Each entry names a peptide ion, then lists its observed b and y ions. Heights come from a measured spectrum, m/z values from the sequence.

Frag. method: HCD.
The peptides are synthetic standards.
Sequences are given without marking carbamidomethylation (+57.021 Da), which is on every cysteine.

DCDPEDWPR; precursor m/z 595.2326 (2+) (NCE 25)
175.119 -> 3 [y1]; 272.172 -> 19 [y2]; 276.065 -> 35 [b2]; 391.092 -> 34 [b3];
400.190 -> 17 [y6++]; 457.704 -> 5 [y7++]; 458.251 -> 12 [y3]; 488.145 -> 1 [b4];
537.719 -> 3 [y8++]; 573.278 -> 7 [y4]; 617.187 -> 2 [b5]; 702.321 -> 5 [y5];
732.214 -> 4 [b6]; 799.373 -> 100 [y6]; 914.400 -> 50 [y7]; 918.293 -> 7 [b7];
1015.346 -> 1 [b8]

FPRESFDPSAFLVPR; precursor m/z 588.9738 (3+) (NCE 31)
175.119 -> 6 [y1]; 272.172 -> 22 [y2]; 316.200 -> 3 [y5++]; 371.240 -> 37 [y3];
401.230 -> 2 [b3]; 440.203 -> 23 [b7++]; 443.761 -> 16 [y8++]; 484.324 -> 60 [y4];
488.730 -> 1 [b8++]; 530.272 -> 1 [b4]; 532.246 -> 5 [b9++]; 567.764 -> 5 [b10++];
617.304 -> 8 [b5]; 631.393 -> 77 [y5]; 641.299 -> 1 [b11++]; 702.430 -> 47 [y6];
764.373 -> 10 [b6]; 789.462 -> 36 [y7]; 809.423 -> 3 [y14++]; 879.400 -> 100 [b7];
886.515 -> 23 [y8]; 1063.484 -> 5 [b9]; 1134.521 -> 16 [b10]; 1281.590 -> 3 [b11]

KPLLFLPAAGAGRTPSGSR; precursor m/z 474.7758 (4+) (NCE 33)
175.119 -> 17 [y1]; 226.155 -> 8 [b2]; 252.132 -> 2 [y5++]; 319.172 -> 3 [y3];
339.239 -> 9 [b3]; 395.543 -> 21 [y13+++]; 405.268 -> 2 [b7++]; 409.217 -> 16 [y8++];
444.736 -> 9 [y9++]; 452.323 -> 13 [b4]; 473.247 -> 76 [y10++]; 503.257 -> 11 [y5];
508.765 -> 100 [y11++]; 544.284 -> 96 [y12++]; 592.810 -> 92 [y13++]; 599.392 -> 44 [b5];
604.305 -> 9 [y6]; 712.476 -> 47 [b6]; 880.565 -> 5 [b8]

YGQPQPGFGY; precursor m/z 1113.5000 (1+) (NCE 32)
182.081 -> 2 [y1]; 221.092 -> 3 [b2]; 239.103 -> 5 [y2]; 349.151 -> 16 [b3];
386.171 -> 9 [y3]; 443.193 -> 3 [y4]; 446.203 -> 6 [b4]; 540.245 -> 100 [y5];
574.262 -> 4 [b5]; 668.304 -> 1 [y6]; 671.315 -> 1 [b6]; 728.336 -> 1 [b7];
765.357 -> 7 [y7]; 875.405 -> 3 [b8]; 893.415 -> 1 [y8]; 932.426 -> 1 [b9]

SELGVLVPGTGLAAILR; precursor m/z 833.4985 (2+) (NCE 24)
175.119 -> 1 [y1]; 217.082 -> 2 [b2]; 288.203 -> 1 [y2]; 330.166 -> 2 [b3];
387.187 -> 5 [b4]; 401.287 -> 1 [y3]; 472.324 -> 1 [y4]; 484.798 -> 2 [y10++];
486.256 -> 11 [b5]; 534.332 -> 1 [y11++]; 543.361 -> 1 [y5]; 590.874 -> 1 [y12++];
599.340 -> 17 [b6]; 640.408 -> 1 [y13++]; 656.445 -> 1 [y6]; 668.919 -> 1 [y14++];
698.408 -> 17 [b7]; 713.467 -> 2 [y7]; 725.461 -> 1 [y15++]; 795.461 -> 1 [b8];
814.515 -> 1 [y8]; 852.483 -> 1 [b9]; 871.536 -> 2 [y9]; 953.530 -> 1 [b10];
968.589 -> 100 [y10]; 1010.552 -> 1 [b11]; 1067.657 -> 16 [y11]; 1123.636 -> 1 [b12];
1180.741 -> 16 [y12]; 1194.673 -> 1 [b13]; 1265.710 -> 1 [b14]; 1279.810 -> 1 [y13];
1336.831 -> 2 [y14]; 1378.794 -> 1 [b15]; 1449.915 -> 1 [y15]; 1491.878 -> 1 [b16]

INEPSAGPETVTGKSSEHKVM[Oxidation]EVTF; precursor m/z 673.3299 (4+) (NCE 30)
166.086 -> 55 [y1]; 228.134 -> 100 [b2]; 267.134 -> 67 [y2]; 357.177 -> 51 [b3];
437.208 -> 3 [y11+++]; 599.301 -> 3 [y16+++]; 612.299 -> 5 [b6]; 642.316 -> 4 [y17+++];
669.320 -> 11 [b7]; 674.666 -> 7 [y18+++]; 693.674 -> 12 [y19+++]; 717.353 -> 7 [y20+++];
746.363 -> 5 [y21+++]; 747.867 -> 5 [y13++]; 778.714 -> 81 [y22+++]; 798.390 -> 14 [y14++];
847.925 -> 7 [y15++]; 869.444 -> 5 [y7]; 898.448 -> 9 [y16++]; 1011.496 -> 13 [y18++];
1040.007 -> 21 [y19++]; 1075.525 -> 12 [y20++]; 1119.041 -> 12 [y21++]; 1167.568 -> 10 [y22++]

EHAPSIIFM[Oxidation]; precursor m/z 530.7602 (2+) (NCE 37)
166.053 -> 100 [y1]; 267.109 -> 41 [b2]; 313.122 -> 70 [y2]; 338.146 -> 69 [b3];
426.206 -> 1 [y3]; 435.199 -> 1 [b4]; 522.231 -> 8 [b5]; 635.315 -> 20 [b6];
748.399 -> 10 [b7]; 895.467 -> 1 [b8]

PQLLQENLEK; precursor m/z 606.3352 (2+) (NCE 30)
147.113 -> 14 [y1]; 226.119 -> 98 [b2]; 276.155 -> 11 [y2]; 339.203 -> 42 [b3];
389.239 -> 6 [y3]; 437.237 -> 2 [y7++]; 452.287 -> 12 [b4]; 503.282 -> 14 [y4];
557.809 -> 4 [y9++]; 580.345 -> 7 [b5]; 632.325 -> 17 [y5]; 709.388 -> 5 [b6];
760.384 -> 33 [y6]; 823.431 -> 11 [b7]; 873.468 -> 58 [y7]; 936.515 -> 5 [b8];
986.552 -> 100 [y8]; 1065.557 -> 3 [b9]; 1114.610 -> 19 [y9]

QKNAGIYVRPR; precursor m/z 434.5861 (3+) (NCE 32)
175.119 -> 5 [y1]; 264.174 -> 2 [y4++]; 272.172 -> 6 [y2]; 345.706 -> 7 [y5++];
402.248 -> 2 [y6++]; 428.273 -> 2 [y3]; 430.759 -> 30 [y7++]; 466.277 -> 42 [y8++];
515.793 -> 1 [b9++]; 523.299 -> 100 [y9++]; 527.341 -> 3 [y4]; 587.346 -> 9 [y10++];
690.405 -> 6 [y5]; 860.510 -> 3 [y7]